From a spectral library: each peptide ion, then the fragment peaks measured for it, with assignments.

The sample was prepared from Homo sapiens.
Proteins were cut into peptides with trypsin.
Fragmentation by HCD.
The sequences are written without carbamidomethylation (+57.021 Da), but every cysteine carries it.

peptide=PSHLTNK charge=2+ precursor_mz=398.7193
70.07	100	imm P
72.08	6	?
74.06	7	imm T
84.05	11	?
84.08	56	imm K-NH3
84.09	2	?
86.10	14	imm L/I
87.06	5	imm N
88.04	4	?
101.07	3	?
101.11	3	imm K
102.06	4	?
110.07	34	imm H
112.05	3	?
112.09	5	?
115.09	7	?
120.08	6	?
129.06	2	?
129.10	55	y1-H2O
130.09	19	y1-NH3
138.07	3	?
143.08	3	?
145.10	3	?
147.11	25	y1
157.10	15	a2
158.09	4	?
167.08	3	b2-H2O
173.13	3	?
175.12	8	?
185.09	10	b2
209.09	3	?
216.10	3	int(TN)
223.16	3	int(HL-CO)
225.10	10	int(SH)
226.12	10	?
232.11	3	?
234.15	5	?
244.13	4	y2-NH3
251.15	9	int(HL)
253.09	3	?
261.16	8	y2
284.94	3	?
286.85	4	?
304.14	6	b3-H2O
304.86	40	?
306.68	25	y5²⁺
306.85	5	?
307.14	2	?
322.15	7	b3
338.18	7	int(SHL)
340.18	4	?
350.19	13	y6²⁺
353.11	3	?
362.20	13	y3
366.18	5	?
380.84	6	?
381.22	3	?
389.71	3	p-H2O²⁺
435.24	4	b4
457.28	2	y4-H2O
475.29	12	y4
536.23	4	?
612.35	6	y5
699.38	6	y6
Estimated probability: 99%